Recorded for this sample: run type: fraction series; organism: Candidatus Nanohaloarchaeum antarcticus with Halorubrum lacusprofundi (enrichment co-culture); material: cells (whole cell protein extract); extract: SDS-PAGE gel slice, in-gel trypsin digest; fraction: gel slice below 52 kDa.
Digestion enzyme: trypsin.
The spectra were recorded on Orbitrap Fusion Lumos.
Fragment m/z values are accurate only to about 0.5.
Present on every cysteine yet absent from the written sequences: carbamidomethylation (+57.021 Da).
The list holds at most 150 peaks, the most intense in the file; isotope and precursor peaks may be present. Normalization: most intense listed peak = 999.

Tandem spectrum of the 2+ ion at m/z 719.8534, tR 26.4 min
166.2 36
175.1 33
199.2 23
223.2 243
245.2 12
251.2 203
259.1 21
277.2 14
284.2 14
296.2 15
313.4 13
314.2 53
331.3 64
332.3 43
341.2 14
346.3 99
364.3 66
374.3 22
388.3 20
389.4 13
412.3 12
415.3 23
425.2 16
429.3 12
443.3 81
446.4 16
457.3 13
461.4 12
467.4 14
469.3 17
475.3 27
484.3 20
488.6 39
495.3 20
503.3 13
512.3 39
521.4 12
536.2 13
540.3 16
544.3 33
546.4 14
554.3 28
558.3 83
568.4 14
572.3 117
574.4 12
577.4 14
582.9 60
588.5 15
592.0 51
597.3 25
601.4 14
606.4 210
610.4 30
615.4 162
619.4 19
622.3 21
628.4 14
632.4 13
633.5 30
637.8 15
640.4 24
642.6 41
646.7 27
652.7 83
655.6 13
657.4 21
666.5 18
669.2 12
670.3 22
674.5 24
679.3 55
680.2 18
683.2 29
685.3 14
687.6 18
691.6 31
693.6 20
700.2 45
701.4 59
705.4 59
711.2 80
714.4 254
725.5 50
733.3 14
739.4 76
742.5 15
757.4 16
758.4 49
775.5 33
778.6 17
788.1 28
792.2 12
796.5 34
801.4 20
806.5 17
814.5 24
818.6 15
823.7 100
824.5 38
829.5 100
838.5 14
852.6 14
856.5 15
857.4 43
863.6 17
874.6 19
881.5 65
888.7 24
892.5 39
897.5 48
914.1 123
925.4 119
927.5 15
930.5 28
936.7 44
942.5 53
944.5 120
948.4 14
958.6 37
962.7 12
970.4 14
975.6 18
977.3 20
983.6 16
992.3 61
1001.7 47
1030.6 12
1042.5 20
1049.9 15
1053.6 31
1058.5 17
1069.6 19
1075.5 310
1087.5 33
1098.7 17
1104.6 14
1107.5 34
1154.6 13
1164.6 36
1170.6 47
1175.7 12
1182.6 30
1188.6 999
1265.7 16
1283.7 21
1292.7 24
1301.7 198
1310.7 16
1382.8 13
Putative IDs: {"HIIMDDVGPEGQK": 0.99}
Elemental formula: C61H99N17O21S | Theoretical neutral mass: 1437.6922 Da | Precursor error: +0.0 ppm | Share of listed intensity explained: 49% | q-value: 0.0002 | Residues whose order the peaks leave open: P9-E10
What each peak is:
- y11, 1188.6
- y10, 1075.5
- y7, 714.4
- a2, 223.2
- b2, 251.2
- y12, 1301.7
- y6, 615.4
- y9, 944.5
- y8, 829.5
- b3-H2O, 346.3
- y5, 558.3
- y4-H2O, 443.3
- b3, 364.3
- b8, 881.5
- y3-H2O, 314.2
- b6, 725.5
- y11-H2O, 1170.6
- y3, 332.3
- b7, 824.5
- b11, 1164.6
- b10, 1107.5
- a7, 796.5
- b5, 610.4
- y6-H2O, 597.3
- b12, 1292.7
- y8++, 415.3
- y12-H2O, 1283.7